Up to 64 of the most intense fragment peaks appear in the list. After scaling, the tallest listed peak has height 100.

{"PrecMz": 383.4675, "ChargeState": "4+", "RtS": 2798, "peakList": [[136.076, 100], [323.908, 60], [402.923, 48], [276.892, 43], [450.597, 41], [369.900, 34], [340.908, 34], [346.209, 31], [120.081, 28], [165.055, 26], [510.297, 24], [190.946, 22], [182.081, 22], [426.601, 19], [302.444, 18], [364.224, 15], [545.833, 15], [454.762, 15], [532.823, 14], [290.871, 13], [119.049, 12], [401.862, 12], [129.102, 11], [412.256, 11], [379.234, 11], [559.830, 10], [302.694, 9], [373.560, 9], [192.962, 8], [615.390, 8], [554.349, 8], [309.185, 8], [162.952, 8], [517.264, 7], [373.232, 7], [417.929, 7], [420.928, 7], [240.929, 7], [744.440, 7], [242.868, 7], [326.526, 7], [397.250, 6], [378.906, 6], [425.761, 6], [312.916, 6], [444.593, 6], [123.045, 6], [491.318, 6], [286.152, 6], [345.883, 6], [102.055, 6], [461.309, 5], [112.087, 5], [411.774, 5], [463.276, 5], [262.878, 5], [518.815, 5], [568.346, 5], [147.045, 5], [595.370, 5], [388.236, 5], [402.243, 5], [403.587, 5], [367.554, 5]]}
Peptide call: [+42.0106]-SRPVRNRKVVDY
Posterior probability: 0.98
Other candidates: none
Mods: acetylation on the N-terminus; Precursor error: -1.2 ppm; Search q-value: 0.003; Source protein: Nuclear ubiquitous casein and cyclin-dependent kinase substrate 1 (NUCKS1, Q9H1E3); Measured neutral mass: 1529.841 Da; Order not fixed by the main ion series: S1-R2, P3-R7
Peak assignments:
136.076	imm Y
450.597	b11(3+)
346.209	b8(3+)
510.297	b8-NH3(2+)
182.081	y1
454.762	b7(2+)
412.256	b10(3+)
379.234	b9(3+)
559.830	b9-NH3(2+)
286.152	b2
102.055	a1
112.087	imm R-NH3
518.815	b8(2+)
568.346	b9(2+)

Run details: Sample organism: Homo sapiens. Conditions of this sample: material: peripheral blood mononuclear cells; clinical group: acute myeloid leukemia; extract: HLA-bound peptides (immunoprecipitation). Undigested sample; no protease applied. Peptide fragmentation: HCD.